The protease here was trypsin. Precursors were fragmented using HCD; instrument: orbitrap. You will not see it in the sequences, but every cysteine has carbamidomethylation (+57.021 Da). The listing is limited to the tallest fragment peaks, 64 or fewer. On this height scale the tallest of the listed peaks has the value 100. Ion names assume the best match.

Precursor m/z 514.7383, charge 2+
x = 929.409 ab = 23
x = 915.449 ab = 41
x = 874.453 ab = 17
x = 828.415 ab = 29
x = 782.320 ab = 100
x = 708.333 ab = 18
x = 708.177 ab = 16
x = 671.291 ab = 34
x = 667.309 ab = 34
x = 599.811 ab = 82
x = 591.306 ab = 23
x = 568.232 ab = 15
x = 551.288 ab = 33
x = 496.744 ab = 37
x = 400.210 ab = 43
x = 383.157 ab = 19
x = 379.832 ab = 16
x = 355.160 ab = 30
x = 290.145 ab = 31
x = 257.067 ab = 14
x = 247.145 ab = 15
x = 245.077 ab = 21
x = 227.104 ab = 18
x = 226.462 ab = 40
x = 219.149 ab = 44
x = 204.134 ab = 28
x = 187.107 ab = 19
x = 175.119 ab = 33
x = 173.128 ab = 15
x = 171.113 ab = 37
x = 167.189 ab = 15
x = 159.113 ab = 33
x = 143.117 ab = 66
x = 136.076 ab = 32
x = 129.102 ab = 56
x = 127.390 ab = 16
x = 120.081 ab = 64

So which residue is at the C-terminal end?
It is arginine (R).

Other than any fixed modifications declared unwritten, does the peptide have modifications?
No modification to report.

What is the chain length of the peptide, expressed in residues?
It contains 8 residues.

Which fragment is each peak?
* 120.08 = Imm-F
* 136.08 = Imm-Y
* 175.12 = y(1)
* 219.15 = a(2)
* 247.15 = b(2)
* 290.15 = y(2)
* 383.16 = y(6)-17^2+
* 568.23 = y(4)
* 667.31 = y(5)
* 782.32 = y(6)
* 929.41 = y(7)

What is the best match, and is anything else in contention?
VFDVYDDR
Confidence: almost certain, 99%

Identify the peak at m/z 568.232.
The peak at m/z 568.232 is y(4): the last 4 residues (YDDR), charge 1+.

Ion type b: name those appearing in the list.
b2.